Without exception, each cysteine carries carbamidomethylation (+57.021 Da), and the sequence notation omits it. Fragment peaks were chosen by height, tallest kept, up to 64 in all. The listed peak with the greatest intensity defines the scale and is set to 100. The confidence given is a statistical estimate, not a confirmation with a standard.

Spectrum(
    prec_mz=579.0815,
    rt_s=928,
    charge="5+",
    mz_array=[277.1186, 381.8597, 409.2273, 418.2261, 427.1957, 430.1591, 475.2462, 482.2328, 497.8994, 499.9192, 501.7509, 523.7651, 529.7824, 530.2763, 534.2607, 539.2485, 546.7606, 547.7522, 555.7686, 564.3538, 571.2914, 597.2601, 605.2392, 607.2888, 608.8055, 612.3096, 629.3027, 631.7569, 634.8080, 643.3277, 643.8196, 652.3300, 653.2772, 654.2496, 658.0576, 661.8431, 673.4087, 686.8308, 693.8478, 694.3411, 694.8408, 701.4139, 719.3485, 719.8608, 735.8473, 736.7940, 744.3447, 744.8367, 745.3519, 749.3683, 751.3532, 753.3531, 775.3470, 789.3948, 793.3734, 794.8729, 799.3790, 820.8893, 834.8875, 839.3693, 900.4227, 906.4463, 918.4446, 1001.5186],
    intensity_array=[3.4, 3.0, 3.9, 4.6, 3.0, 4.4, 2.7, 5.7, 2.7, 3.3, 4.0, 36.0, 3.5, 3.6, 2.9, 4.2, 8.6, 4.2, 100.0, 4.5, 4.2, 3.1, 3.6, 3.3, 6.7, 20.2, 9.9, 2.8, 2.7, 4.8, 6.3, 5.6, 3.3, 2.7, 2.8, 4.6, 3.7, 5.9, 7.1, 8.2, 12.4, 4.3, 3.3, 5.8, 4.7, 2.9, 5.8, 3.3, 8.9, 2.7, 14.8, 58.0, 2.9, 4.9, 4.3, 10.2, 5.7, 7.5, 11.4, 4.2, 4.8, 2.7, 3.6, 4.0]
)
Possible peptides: {"LISHLHDGQGTGSSDYIPRPYDSTM[Oxidation]K": "very likely, 90%"}
PTMs: oxidation on M25 | Calculated mass: 2890.3556 Da | Share of listed intensity explained: 64% | Bond coverage: 12 of 25 | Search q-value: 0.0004 | Observed mass: 2890.371 Da | Residues whose order the peaks leave open: L1-L5, D7-Q9, T11-G12, P18-Y21, S23-K26
Assignments: 555.7686 -> y9 2+ | 753.3531 -> b15 2+ | 612.3096 -> y10 2+ | 751.3532 -> y12 2+ | 834.8875 -> b16 2+ | 794.8729 -> y13 2+ | 629.3027 -> internal PRPYD | 546.7606 -> y9-H2O 2+ | 693.8478 -> y11 2+ | 608.8055 -> b12 2+ | 643.8196 -> b13-NH3 2+ | 686.8308 -> b14-H2O 2+ | 744.3447 -> b15-H2O 2+ | 482.2328 -> y4 | 652.3300 -> b13 2+ | 643.3277 -> b13-H2O 2+ | 661.8431 -> y11-CH4SO 2+ | 564.3538 -> b5 | 701.4139 -> b6 | 793.3734 -> y7-CH4SO | 571.2914 -> b11-H2O 2+ | 839.3693 -> y7-H2O | 1001.5186 -> b9 | 529.7824 -> b10 2+ | 277.1186 -> y2-NH3 | 744.8367 -> b15-NH3 2+ | 597.2601 -> y5 | 475.2462 -> internal SHLH

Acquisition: Organisms in this study: Pichia kudriavzevii and Pichia kluyveri. The study examines the physiological strategies by which native Pichia yeasts antagonise the grey mould fungus Botrytis cinerea. Proteomes of Pichia kluyveri and Pichia kudriavzevii grown in mono-culture were profiled by label-free proteomics; only one run per species is deposited here. Sample details: material: cells from culture; treatment: mono-culture. Enzyme: trypsin. Instrument = timsTOF Pro.